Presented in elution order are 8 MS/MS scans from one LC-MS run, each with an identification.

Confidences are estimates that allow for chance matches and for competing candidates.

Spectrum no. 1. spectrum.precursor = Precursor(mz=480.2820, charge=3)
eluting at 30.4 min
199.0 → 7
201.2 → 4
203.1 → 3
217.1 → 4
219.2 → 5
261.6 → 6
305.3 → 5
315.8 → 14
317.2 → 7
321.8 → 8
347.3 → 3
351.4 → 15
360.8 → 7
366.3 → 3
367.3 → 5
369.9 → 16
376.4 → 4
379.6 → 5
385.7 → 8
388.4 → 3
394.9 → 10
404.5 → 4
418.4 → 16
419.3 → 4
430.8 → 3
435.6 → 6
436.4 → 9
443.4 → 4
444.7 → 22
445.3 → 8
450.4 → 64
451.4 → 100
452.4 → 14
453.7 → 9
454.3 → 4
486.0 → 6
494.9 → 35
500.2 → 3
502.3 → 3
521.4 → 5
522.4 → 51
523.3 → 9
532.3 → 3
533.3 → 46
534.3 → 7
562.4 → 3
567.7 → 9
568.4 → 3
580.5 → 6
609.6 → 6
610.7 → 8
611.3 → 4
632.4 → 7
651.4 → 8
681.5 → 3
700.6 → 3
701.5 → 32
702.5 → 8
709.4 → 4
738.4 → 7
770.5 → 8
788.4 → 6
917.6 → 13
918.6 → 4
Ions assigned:
- y1, 451.4
- y2, 522.4
- y3, 651.4
- y4, 738.4
- y4²⁺, 369.9
- y6²⁺, 453.7
- b1, 418.4
- b2, 533.3
- b3²⁺, 315.8
- b4, 701.5
- b4²⁺, 351.4
- b5, 788.4
- b5²⁺, 394.9
- b6, 917.6
- b7²⁺, 494.9
- y6-H2O²⁺, 444.7
- b5-H2O, 770.5
- b6-H2O²⁺, 450.4
- b1+i, 419.3
- y1+i, 452.4
- y2+i, 523.3
- b2+i, 534.3
- b4+i, 702.5
- b6+i, 918.6
Ranked matches:
1. (itraq8)-IDPASEAK(itraq8) | 99%
Intensity explained: 72%
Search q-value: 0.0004
Precursor neutral mass: 1437.824 Da

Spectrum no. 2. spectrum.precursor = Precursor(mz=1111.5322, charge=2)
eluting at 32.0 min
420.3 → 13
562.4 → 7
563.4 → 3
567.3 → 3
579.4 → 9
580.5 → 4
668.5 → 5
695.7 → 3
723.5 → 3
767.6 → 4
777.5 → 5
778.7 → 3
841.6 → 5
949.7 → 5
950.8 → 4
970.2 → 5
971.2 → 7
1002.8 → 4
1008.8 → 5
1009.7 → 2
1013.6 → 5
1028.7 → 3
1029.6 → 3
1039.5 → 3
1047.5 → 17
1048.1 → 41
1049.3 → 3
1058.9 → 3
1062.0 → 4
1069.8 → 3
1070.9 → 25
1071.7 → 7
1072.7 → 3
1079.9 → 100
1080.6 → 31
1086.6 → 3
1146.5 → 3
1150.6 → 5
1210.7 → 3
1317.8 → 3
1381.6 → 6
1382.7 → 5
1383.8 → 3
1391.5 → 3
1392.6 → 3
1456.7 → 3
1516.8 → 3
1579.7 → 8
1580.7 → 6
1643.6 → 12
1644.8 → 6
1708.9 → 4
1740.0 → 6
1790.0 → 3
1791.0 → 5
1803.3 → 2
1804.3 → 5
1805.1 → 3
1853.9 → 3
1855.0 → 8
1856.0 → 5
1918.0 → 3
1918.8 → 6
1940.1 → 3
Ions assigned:
- y2, 579.4
- y4, 841.6
- y6, 1013.6
- y7, 1150.6
- b1, 420.3
- b2, 567.3
- b3, 668.5
- b10, 1381.6
- b12, 1643.6
- y2-NH3, 562.4
- y2-NH3+i, 563.4
- y2+i, 580.5
- b10+i, 1382.7
Ranked matches:
1. (itraq8)-DFTVSAM(ox)HGDM(ox)DQK(itraq8) | 90%
Intensity explained: 17%
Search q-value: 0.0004
Precursor neutral mass: 2221.050 Da

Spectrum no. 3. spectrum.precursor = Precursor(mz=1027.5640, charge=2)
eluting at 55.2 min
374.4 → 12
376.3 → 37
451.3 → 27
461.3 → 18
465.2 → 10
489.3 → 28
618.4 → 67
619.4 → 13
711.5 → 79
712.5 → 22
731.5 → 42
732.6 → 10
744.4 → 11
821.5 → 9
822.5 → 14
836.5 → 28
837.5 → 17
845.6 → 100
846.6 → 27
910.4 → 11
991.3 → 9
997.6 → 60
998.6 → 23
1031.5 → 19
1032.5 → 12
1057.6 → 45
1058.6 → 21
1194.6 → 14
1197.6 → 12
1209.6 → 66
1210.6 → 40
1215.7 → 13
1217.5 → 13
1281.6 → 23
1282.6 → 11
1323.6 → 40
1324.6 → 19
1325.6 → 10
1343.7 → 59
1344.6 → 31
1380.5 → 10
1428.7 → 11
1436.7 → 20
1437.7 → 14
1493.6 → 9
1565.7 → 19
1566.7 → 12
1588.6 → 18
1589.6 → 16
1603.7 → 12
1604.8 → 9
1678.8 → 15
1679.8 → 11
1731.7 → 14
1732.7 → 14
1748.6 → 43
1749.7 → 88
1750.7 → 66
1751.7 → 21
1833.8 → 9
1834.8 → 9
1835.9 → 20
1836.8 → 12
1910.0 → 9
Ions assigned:
- y1, 451.3
- y3, 711.5
- y6, 997.6
- y8, 1209.6
- y9, 1323.6
- y10, 1436.7
- y11, 1565.7
- y12, 1678.8
- b1, 376.3
- b2, 489.3
- b3, 618.4
- b4, 731.5
- b5, 845.6
- b7, 1057.6
- b9, 1215.7
- b10, 1343.7
- b12, 1603.7
- y4-H2O, 821.5
- y4-NH3, 822.5
- b9-H2O, 1197.6
- a2, 461.3
- b3+i, 619.4
- y3+i, 712.5
- b4+i, 732.6
- b5+i, 846.6
- y6+i, 998.6
- b7+i, 1058.6
- y8+i, 1210.6
- y9+i, 1324.6
- b10+i, 1344.6
- y10+i, 1437.7
- y11+i, 1566.7
- b12+i, 1604.8
- y12+i, 1679.8
Ranked matches:
1. (itraq8)-AIEINPDSAQPYK(itraq8) | 90%
Intensity explained: 64%
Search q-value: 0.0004
Precursor neutral mass: 2053.113 Da

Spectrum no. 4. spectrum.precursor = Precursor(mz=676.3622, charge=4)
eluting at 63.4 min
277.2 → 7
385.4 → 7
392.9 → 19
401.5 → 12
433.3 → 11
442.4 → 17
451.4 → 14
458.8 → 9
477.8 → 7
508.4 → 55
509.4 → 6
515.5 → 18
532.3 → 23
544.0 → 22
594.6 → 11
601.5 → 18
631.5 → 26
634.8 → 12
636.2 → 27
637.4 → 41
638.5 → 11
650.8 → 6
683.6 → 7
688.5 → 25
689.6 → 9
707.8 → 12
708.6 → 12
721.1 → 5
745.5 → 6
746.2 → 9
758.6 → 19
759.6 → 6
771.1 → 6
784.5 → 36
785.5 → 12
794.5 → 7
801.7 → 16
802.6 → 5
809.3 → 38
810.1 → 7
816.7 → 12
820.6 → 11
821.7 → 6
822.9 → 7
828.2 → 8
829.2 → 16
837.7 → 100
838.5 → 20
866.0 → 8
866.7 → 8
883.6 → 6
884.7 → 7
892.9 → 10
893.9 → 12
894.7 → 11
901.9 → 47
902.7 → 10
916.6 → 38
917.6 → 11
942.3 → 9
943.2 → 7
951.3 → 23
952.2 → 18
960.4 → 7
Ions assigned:
- y1, 451.4
- y2, 508.4
- y3, 637.4
- y4, 784.5
- y5, 883.6
- y5²⁺, 442.4
- y6²⁺, 477.8
- y9²⁺, 650.8
- y10²⁺, 707.8
- y11²⁺, 758.6
- y12²⁺, 809.3
- y13²⁺, 837.7
- y14²⁺, 893.9
- b2, 433.3
- b3, 532.3
- b4, 631.5
- b5, 688.5
- b6, 801.7
- b7, 916.6
- b10²⁺, 594.6
- b13²⁺, 745.5
- b11-H2O²⁺, 636.2
- b14-H2O²⁺, 816.7
- b16-H2O²⁺, 901.9
- b17-H2O²⁺ or y15²⁺, 951.3
- y2+i, 509.4
- y3+i, 638.5
- b5+i, 689.6
- y4+i, 785.5
- b6+i, 802.6
- b7+i, 917.6
Ranked matches:
1. (itraq8)-GAVVGIDLGTTNSC(cam)VAVM(ox)EGK(itraq8) | 99%
Intensity explained: 66%
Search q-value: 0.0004
Precursor neutral mass: 2701.420 Da

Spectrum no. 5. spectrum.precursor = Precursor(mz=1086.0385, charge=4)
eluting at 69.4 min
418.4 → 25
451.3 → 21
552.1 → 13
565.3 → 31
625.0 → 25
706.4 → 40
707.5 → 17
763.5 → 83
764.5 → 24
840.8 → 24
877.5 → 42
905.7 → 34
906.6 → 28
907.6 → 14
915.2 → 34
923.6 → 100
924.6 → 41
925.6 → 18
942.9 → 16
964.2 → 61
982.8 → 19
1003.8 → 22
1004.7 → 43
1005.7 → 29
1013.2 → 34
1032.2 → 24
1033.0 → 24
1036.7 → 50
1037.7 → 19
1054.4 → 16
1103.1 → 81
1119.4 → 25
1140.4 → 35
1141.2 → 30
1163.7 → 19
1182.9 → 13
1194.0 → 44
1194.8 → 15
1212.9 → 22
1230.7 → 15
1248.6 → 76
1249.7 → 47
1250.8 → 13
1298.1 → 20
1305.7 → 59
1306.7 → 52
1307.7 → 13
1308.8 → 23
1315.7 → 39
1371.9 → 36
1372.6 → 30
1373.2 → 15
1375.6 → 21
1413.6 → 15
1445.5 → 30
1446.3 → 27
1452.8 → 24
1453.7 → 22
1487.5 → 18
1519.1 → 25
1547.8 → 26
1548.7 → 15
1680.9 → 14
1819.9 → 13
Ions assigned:
- y1, 451.3
- y4, 706.4
- y5, 763.5
- y6, 923.6
- y7, 1036.7
- y9, 1248.6
- y9²⁺, 625.0
- y10, 1305.7
- y11, 1452.8
- y30³⁺, 1308.8
- b1, 418.4
- b2, 565.3
- b7, 1004.7
- b10²⁺, 840.8
- b12²⁺, 982.8
- b18³⁺, 877.5
- b19²⁺, 1371.9
- b19³⁺, 915.2
- b20²⁺, 1445.5
- b20³⁺, 964.2
- b21²⁺, 1519.1
- b21³⁺, 1013.2
- b22³⁺, 1032.2
- b25³⁺, 1140.4
- b26³⁺, 1194.0
- b27³⁺, 1212.9
- y9-H2O, 1230.7
- y4+i, 707.5
- y5+i, 764.5
- y6+i, 924.6
- b7+i, 1005.7
- y7+i, 1037.7
- y9+i, 1249.7
- y10+i, 1306.7
- y11+i, 1453.7
Ranked matches:
1. (itraq8)-LFPGGLDQK(itraq8)DM(ox)HGDSEYNIM(ox)FGPDIC(cam)GPGTK(itraq8) | 98%
Intensity explained: 67%
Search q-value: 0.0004
Precursor neutral mass: 4340.125 Da

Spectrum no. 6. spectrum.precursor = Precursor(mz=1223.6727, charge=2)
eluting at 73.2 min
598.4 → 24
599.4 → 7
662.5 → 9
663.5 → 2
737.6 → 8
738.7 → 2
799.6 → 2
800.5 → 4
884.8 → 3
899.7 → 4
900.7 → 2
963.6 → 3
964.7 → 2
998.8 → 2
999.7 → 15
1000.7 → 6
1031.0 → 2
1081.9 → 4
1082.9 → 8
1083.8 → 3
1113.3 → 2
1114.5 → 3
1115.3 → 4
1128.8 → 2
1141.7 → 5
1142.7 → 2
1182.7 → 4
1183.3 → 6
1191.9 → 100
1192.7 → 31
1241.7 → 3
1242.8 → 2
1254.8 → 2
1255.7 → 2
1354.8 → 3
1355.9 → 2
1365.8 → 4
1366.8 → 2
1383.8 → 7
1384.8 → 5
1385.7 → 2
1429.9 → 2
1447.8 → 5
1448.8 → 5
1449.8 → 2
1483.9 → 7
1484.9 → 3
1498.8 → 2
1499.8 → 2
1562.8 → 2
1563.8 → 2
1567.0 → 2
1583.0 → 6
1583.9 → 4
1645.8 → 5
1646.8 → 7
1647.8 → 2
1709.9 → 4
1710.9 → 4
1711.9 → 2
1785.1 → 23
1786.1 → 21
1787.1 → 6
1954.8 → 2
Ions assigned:
- y6, 662.5
- y9, 963.6
- y13, 1447.8
- y15, 1709.9
- b1, 737.6
- b2, 884.8
- b3, 999.7
- b4, 1128.8
- b5, 1241.7
- b6, 1354.8
- b7, 1483.9
- b8, 1583.0
- b10, 1785.1
- y6+i, 663.5
- b1+i, 738.7
- y9+i, 964.7
- b3+i, 1000.7
- b5+i, 1242.8
- b6+i, 1355.9
- y13+i, 1448.8
- b7+i, 1484.9
- b8+i, 1583.9
- y15+i, 1710.9
- b10+i, 1786.1
Ranked matches:
1. (itraq8)-K(itraq8)FDEILEVSDGIM(ox)VAR | 99%
Intensity explained: 34%
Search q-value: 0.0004
Precursor neutral mass: 2445.331 Da

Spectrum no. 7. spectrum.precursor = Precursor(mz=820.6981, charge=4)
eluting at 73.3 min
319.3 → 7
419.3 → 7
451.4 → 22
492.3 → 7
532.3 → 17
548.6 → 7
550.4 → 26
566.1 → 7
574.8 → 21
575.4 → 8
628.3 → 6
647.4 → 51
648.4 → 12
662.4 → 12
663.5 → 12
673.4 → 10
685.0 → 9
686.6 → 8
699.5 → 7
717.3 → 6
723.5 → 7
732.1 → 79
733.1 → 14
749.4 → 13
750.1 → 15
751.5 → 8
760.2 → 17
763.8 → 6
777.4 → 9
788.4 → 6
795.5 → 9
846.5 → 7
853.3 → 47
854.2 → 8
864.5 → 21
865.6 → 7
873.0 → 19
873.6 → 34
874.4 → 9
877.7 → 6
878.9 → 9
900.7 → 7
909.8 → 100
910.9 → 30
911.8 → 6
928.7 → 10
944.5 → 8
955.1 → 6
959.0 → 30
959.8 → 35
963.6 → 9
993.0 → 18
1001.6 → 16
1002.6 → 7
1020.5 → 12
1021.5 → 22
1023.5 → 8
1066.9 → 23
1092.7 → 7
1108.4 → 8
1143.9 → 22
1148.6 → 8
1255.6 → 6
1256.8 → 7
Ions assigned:
- y1, 451.4
- y2, 550.4
- y3, 663.5
- y4²⁺, 548.6
- y6²⁺, 686.6
- y7²⁺, 760.2
- y8²⁺, 795.5
- y9²⁺, 853.3
- y10²⁺, 909.8
- y11²⁺, 959.0
- y12²⁺, 1023.5
- y13²⁺, 1066.9
- b1, 419.3
- b2, 532.3
- b3, 647.4
- b5, 873.6
- b6, 1001.6
- b7, 1148.6
- b7²⁺, 574.8
- b10²⁺, 732.1
- b11²⁺, 788.4
- b14²⁺, 955.1
- y10-H2O²⁺, 900.7
- b3+i, 648.4
- b6+i, 1002.6
Ranked matches:
1. (itraq8)-NLDPEQM(ox)SQVLDAM(ox)FEK(itraq8)LVK(itraq8) | 99%
Intensity explained: 57%
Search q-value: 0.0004
Precursor neutral mass: 3278.763 Da

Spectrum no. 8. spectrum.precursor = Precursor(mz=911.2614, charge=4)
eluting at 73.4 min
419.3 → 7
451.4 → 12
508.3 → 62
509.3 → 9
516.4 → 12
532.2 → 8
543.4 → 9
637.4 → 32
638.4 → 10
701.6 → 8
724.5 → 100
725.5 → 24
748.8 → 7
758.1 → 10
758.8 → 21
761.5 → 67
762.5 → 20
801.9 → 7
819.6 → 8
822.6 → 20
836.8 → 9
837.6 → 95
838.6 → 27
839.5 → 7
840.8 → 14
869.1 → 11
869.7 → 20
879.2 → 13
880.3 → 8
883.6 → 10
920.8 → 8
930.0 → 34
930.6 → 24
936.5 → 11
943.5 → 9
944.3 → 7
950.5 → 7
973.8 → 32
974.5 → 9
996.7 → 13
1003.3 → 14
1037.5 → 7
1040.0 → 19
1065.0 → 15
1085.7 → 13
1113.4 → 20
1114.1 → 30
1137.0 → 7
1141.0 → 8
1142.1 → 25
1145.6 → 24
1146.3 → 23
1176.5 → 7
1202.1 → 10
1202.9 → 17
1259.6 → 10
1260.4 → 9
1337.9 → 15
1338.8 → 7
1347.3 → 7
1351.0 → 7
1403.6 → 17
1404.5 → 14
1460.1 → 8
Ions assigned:
- y1, 451.4
- y2, 508.3
- y3, 637.4
- y4, 724.5
- y5, 837.6
- b2, 419.3
- b5, 761.5
- b8, 1085.7
- b11²⁺, 701.6
- b13²⁺, 822.6
- b14²⁺, 879.2
- b15²⁺, 930.0
- b16²⁺, 1145.6
- b17²⁺, 1202.1
- b18²⁺, 1259.6
- b21²⁺, 1403.6
- b22²⁺, 1460.1
- y5-H2O, 819.6
- b20-H2O²⁺, 1337.9
- y2+i, 509.3
- y3+i, 638.4
- y4+i, 725.5
- b5+i, 762.5
- y5+i, 838.6
Ranked matches:
1. (itraq8)-GGITQPNINDSLEITK(itraq8)LDSSIISEGK(itraq8) | 99%
Intensity explained: 56%
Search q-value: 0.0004
Precursor neutral mass: 3641.016 Da

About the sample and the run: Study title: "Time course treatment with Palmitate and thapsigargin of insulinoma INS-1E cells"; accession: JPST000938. The sample was prepared from Rattus rattus. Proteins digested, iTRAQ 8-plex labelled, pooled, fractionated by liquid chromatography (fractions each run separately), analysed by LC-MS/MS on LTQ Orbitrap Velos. The sample: material: INS-1E insulinoma cells; strain: INS-1E. Enzymatic digestion was performed using trypsin. Fragmentation was carried out by CID, with LTQ Orbitrap Velos as the instrument. The fragment scans are low resolution (about ±0.5 m/z).